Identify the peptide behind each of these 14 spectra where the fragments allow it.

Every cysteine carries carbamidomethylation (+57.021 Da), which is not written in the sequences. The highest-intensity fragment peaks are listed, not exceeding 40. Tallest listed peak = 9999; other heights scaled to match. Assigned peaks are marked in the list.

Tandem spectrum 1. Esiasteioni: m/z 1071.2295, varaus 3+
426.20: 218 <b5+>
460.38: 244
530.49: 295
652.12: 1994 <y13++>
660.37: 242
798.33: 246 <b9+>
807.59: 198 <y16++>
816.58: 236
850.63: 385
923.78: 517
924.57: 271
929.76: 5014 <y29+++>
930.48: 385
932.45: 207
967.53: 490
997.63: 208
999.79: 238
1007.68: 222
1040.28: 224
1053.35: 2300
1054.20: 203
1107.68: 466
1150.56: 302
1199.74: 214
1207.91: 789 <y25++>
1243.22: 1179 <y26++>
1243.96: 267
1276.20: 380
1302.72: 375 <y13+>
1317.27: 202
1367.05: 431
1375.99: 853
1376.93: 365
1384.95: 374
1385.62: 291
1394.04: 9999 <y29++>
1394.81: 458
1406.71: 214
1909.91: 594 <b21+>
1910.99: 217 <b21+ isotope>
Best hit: [+26.0157]-AGSALPGFANSPAGSTSVVLVPPAHGTLVPDGNK [0.35]

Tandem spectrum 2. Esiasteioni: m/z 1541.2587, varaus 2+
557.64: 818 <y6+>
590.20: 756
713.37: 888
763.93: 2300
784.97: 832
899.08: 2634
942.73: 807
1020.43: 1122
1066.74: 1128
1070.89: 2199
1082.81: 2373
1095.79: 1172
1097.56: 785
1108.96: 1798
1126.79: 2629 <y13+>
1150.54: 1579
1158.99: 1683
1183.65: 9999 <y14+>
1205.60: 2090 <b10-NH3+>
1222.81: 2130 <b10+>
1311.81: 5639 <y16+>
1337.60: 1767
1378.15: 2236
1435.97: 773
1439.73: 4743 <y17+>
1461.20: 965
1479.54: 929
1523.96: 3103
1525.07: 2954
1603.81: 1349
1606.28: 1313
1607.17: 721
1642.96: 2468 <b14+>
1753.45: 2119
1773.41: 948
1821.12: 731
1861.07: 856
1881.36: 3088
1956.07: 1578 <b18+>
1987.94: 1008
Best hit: [+26.0157]-ELEQVCNPIISGLYQGAGGPGPGGFGAQGPK [0.35]

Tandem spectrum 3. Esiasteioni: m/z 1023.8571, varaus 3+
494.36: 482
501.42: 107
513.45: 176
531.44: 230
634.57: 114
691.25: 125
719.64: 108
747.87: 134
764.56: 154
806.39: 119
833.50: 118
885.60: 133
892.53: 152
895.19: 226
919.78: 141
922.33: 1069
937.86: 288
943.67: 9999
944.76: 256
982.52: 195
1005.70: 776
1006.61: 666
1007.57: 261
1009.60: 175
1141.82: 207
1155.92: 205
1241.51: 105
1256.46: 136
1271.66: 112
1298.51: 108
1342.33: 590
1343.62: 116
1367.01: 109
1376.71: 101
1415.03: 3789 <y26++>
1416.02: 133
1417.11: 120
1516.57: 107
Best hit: IQPGSQQADFLDALIVSM[+15.9949]DVIQHETIGK [0.20] or IQP[+15.9949]GSQQADFLDALIVSMDVIQHETIGK [0.10] or IQPGSQQADFLDALIVSMDVIQH[+15.9949]ETIGK [0.05]
Too few site-determining ions to place the modification firmly.

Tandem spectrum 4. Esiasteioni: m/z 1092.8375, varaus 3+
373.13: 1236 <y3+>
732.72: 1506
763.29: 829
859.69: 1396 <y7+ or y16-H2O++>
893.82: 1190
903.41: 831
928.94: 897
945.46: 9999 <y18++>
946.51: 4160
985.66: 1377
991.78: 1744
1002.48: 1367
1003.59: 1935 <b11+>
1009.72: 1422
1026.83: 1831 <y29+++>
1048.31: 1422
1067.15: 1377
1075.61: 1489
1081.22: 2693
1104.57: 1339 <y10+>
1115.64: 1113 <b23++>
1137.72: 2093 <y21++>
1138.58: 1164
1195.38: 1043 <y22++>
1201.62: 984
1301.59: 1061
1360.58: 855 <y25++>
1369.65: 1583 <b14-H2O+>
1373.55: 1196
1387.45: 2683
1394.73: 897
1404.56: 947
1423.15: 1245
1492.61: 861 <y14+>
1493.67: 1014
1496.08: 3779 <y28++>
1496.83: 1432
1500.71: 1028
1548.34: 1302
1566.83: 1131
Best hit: AAGSPSSSDQDE[+14.0157]KLPGQDESTAGTSEQNDILK [0.25] or AAGSPSSSDQDEK[+14.0157]LPGQDESTAGTSEQNDILK [0.10]
Too few site-determining ions to place the modification firmly.

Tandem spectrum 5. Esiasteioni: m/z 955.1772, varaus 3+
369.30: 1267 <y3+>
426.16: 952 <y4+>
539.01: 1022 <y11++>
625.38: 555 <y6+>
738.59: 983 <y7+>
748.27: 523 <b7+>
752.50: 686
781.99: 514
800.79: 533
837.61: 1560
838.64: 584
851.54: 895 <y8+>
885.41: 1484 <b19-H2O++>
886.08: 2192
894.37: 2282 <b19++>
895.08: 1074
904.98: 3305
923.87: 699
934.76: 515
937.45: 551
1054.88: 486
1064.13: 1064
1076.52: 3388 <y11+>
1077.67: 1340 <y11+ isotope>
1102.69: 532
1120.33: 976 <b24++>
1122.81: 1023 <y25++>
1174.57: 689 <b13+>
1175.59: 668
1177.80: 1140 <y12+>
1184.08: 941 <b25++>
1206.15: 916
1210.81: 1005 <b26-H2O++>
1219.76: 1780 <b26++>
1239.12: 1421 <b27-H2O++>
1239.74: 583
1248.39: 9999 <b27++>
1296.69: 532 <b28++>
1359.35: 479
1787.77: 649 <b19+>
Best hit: HE[+14.0157]LLLGAGSGPGAGQQQATPGALLQAGPPR [0.35]

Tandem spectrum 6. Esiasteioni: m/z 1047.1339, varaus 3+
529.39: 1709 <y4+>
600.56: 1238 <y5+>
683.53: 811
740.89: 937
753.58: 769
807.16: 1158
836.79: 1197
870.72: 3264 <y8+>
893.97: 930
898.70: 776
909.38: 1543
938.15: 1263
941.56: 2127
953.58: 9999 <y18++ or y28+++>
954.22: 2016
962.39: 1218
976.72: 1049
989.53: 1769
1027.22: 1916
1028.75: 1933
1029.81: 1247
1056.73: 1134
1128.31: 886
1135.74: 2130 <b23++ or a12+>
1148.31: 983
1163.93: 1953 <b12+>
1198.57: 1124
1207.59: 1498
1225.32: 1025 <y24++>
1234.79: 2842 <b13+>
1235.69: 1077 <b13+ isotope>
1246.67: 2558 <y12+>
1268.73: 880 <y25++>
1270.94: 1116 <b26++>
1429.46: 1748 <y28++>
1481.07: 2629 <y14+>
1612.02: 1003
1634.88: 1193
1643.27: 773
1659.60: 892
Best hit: [+26.0157]-AGQPHSSSDAAQAPAEQPHSSSDAAQAPCPR [0.30]

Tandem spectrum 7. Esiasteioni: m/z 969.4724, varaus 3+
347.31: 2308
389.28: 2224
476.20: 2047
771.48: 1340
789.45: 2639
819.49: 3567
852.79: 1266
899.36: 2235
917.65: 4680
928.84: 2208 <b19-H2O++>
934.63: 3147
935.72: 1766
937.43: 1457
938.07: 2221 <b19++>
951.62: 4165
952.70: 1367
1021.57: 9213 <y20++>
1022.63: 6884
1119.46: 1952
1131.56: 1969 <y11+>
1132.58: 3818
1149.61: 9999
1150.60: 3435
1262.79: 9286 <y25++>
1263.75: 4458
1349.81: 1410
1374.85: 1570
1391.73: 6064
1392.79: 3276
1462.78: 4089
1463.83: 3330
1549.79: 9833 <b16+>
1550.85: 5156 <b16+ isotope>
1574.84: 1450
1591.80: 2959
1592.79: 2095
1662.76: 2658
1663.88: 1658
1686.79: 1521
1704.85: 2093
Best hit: [+26.0157]-MGPAPAGEQLRGATGEPEVMEPALEGTGK [0.35]

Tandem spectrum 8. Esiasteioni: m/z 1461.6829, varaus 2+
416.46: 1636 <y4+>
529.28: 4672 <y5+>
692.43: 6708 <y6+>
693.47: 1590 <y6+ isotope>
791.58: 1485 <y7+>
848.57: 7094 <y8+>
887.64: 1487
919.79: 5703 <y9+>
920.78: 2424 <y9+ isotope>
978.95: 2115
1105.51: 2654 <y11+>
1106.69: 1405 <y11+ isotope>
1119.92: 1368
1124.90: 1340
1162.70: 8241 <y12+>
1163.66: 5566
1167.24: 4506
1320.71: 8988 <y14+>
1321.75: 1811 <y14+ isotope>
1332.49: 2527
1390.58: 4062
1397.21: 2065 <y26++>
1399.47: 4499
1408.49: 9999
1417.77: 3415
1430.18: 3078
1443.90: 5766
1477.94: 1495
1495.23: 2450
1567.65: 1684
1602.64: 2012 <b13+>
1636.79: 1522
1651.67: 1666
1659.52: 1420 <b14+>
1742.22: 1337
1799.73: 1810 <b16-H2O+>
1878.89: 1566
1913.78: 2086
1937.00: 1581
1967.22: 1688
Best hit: EALEAESAW[+15.9949]CYLYGTGSVAGVYLPGSR [0.30]

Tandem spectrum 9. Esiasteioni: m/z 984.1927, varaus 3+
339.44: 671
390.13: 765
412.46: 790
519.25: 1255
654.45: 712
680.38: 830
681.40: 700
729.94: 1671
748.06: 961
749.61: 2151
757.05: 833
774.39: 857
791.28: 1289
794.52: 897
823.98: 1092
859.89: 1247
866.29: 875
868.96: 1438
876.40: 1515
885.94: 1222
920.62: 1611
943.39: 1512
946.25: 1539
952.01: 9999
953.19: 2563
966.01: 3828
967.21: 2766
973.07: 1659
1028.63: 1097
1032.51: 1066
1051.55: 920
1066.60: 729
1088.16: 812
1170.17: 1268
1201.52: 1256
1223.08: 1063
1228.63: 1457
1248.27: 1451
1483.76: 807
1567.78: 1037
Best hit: unknown

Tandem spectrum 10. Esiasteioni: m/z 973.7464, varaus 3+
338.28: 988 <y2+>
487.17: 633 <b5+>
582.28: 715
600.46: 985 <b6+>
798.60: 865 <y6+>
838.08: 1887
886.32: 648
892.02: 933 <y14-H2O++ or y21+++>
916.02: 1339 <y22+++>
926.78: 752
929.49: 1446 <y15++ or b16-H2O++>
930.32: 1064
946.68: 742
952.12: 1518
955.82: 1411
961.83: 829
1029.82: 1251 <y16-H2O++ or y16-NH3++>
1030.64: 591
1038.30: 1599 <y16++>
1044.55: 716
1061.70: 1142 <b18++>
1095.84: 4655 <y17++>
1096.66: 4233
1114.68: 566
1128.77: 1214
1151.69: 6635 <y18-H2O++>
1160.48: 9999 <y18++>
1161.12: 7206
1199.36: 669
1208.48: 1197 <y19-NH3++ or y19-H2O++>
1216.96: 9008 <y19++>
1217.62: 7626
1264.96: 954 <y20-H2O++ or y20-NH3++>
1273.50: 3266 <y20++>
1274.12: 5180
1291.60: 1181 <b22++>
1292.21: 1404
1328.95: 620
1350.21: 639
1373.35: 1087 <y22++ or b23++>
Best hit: SSAQLLEDW[+31.9898]GM[+15.9949]EDIDHVFSEEDYR [0.35] or SSAQLLEDW[+31.9898]GMEDIDH[+15.9949]VFSEEDYR [0.05]
Too few site-determining ions to place the modification firmly.

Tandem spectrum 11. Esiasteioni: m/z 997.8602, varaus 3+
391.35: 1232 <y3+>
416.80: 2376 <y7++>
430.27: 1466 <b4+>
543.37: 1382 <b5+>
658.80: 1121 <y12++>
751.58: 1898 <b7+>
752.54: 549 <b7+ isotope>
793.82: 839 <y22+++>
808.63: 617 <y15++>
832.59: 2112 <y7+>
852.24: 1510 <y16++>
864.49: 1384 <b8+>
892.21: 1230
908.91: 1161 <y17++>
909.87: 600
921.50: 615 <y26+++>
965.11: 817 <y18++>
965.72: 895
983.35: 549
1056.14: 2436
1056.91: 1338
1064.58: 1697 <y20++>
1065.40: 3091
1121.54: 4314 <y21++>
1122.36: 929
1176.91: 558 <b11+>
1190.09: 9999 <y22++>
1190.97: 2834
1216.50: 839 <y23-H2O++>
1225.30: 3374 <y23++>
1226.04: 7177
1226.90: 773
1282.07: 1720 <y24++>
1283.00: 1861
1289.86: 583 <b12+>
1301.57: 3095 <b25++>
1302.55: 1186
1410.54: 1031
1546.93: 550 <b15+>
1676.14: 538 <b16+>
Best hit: [+26.0157]-FGAQLAHIQALISGIEAQLGDVRADSER [0.40]

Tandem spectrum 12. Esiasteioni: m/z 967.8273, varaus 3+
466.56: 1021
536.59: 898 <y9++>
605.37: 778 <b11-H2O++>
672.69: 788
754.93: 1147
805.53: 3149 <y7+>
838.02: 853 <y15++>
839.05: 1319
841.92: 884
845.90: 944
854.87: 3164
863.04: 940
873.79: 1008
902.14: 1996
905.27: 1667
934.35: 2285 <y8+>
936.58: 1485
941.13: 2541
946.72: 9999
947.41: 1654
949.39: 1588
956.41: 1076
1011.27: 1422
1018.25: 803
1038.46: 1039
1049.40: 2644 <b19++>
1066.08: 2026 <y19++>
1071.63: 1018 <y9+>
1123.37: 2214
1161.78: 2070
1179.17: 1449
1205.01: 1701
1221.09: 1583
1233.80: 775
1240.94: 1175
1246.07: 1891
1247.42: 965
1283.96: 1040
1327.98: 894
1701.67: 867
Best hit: [+26.0157]-LSDSTLKETLLNGVGYLHEGLSPM[+15.9949]ER [0.30]

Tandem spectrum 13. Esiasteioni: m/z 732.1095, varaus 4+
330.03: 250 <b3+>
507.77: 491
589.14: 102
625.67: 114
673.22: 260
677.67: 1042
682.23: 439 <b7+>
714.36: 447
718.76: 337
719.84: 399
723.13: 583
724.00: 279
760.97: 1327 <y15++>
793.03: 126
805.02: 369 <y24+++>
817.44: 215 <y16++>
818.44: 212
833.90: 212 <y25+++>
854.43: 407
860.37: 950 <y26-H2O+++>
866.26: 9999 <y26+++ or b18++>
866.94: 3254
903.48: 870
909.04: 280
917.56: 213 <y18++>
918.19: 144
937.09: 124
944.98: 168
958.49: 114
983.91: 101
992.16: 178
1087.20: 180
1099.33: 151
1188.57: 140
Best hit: SNQPSPAVHSSTVIPTGAYGQVAHSM[+15.9949]ASK [0.25] or SNQPSPAVHSSTVIP[+15.9949]TGAYGQVAHSMASK [0.10] or SNQPSPAVHSSTVIPTGAYGQVAH[+15.9949]SMASK [0.05]
Too few site-determining ions to place the modification firmly.

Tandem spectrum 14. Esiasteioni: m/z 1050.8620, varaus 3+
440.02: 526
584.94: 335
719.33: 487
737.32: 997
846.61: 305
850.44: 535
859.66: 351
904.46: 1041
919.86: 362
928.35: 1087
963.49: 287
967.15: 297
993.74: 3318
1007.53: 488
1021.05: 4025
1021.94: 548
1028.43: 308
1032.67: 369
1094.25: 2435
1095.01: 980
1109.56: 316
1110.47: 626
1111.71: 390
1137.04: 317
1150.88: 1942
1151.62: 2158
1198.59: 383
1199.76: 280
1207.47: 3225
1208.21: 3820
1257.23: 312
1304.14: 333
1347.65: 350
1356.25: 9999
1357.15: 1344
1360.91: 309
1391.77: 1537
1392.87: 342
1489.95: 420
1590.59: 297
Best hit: unassigned

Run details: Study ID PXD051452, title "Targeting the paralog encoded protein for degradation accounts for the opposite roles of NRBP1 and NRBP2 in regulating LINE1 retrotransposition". Sample from Homo sapiens. Proteins were subjected to digestion with trypsin. Fragment tolerance: 0.5 m/z.